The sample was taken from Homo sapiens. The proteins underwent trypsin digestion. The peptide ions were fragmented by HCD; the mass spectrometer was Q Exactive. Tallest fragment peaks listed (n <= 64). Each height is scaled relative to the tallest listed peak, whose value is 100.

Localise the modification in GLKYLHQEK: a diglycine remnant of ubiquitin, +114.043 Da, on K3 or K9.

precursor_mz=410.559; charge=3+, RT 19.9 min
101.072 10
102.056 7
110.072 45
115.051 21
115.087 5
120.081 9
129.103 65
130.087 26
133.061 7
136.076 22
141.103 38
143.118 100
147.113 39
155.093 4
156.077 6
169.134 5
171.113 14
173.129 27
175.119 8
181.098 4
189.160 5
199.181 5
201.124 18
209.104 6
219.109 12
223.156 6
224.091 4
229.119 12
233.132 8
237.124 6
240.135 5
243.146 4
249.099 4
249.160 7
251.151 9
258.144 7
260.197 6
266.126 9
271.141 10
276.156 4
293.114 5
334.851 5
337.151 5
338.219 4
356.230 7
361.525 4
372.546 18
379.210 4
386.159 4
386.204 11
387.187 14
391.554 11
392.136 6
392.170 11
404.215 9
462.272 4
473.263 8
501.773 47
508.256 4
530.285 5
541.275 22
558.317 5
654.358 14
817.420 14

y1 at 147.113, y4 at 541.275 and y5 at 654.358 will fit K3 but will not fit K9. It sits on K3: GLK(+114.04)YLHQEK.

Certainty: confident, 99%
Assigned peaks:
imm. Q 101.072
imm. E 102.056
imm. H 110.072
y1-H2O 129.103
y1-NH3 130.087
imm. Y 136.076
a2 143.118
y1 147.113
b2 171.113
LH-CO internal 223.156
LH internal 251.151
y2-H2O 258.144
HQ internal 266.126
y4^2+ 271.141
y2 276.156
LK(+114.04) internal 356.230
LHQ internal 379.210
y3-H2O 386.204
y3-NH3 387.187
y8^3+ 391.554
y3 404.215
LHQE internal 508.256
y7^2+ 530.285
y4 541.275
y5 654.358
y6 817.420